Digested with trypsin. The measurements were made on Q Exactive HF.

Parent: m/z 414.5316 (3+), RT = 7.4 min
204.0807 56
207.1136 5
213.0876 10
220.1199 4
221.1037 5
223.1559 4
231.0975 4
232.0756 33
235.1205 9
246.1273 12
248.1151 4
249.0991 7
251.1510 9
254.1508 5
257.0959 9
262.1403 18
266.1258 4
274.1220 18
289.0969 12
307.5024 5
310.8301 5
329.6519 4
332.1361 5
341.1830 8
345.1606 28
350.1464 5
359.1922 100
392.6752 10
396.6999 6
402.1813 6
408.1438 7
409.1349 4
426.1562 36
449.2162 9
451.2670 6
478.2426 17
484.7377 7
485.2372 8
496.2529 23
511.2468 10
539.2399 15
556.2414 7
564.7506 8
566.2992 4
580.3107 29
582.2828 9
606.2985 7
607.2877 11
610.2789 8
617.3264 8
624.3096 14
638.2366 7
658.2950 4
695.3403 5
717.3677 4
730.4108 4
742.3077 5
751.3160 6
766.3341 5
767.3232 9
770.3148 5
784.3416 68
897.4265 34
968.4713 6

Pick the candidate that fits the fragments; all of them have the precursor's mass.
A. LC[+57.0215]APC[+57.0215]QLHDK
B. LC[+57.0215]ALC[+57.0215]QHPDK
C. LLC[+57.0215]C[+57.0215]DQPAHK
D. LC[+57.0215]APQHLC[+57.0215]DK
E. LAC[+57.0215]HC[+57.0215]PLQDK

B, i.e. LC[+57.0215]ALC[+57.0215]QHPDK.

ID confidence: very strong
Identified fragments: int C[+57.0215]A-CO 204.0807, int PD 213.0876, int C[+57.0215]A 232.0756, int HP 235.1205, a2 246.1273, y2 262.1403, int QH 266.1258, b2 274.1220, int C[+57.0215]Q 289.0969, y3-H2O 341.1830, b3 345.1606, int HPD 350.1464, y3 359.1922, y6²⁺ 392.6752, int LC[+57.0215]Q 402.1813, int C[+57.0215]QH 426.1562, y7²⁺ 449.2162, y4-H2O 478.2426, y8²⁺ 484.7377, y8²⁺ M+1 485.2372, y4 496.2529, b9-H2O²⁺ 539.2399, y9-NH3²⁺ 556.2414, y9²⁺ 564.7506, y5-H2O 606.2985, y5-NH3 607.2877, y5 624.3096, y6-H2O 766.3341, y6-NH3 767.3232, y6 784.3416, y7 897.4265, y8 968.4713